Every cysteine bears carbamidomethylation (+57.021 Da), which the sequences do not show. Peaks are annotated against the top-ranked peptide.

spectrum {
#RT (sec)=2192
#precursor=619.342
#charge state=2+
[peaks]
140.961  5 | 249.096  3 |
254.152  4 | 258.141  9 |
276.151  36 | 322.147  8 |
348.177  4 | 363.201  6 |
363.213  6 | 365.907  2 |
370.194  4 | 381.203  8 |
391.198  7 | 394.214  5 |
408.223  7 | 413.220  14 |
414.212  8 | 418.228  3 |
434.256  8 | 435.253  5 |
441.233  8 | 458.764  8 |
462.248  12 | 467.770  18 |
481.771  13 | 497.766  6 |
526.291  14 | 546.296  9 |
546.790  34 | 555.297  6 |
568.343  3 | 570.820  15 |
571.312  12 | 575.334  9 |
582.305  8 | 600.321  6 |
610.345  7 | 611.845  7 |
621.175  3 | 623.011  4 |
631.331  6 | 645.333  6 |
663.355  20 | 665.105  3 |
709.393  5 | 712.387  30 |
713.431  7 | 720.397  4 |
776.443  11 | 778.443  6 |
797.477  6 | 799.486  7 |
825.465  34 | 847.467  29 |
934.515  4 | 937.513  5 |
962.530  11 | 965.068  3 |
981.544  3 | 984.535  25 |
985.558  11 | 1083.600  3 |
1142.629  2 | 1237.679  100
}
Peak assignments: 254.152: b3+; 258.141: y2-H2O+; 276.151: y2+; 413.220: y3+; 462.248: b5+; 481.771: b9++; 526.291: y4+; 546.296: b10++; 570.820: y10++; 575.334: b6+; 610.345: precursor-H2O++; 663.355: y5+; 712.387: b7+; 776.443: y6+; 797.477: a8+; 825.465: b8+; 847.467: y7+; 962.530: b9+; 984.535: y8+; 1083.600: y9+; 1237.679: precursor+
Peptide matches:
#1 PGVHAIHIHEK (99%)
Molecular formula: C56H88N18O14
Explained intensity: 59%
Bond coverage: 10 of 10
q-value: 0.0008

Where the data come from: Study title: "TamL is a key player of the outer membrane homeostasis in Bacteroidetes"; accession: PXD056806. The sample comes from Flavobacterium johnsoniae. Recorded for this sample: medium: CYE medium. Proteolysis was carried out with trypsin. The instrument was timsTOF Pro.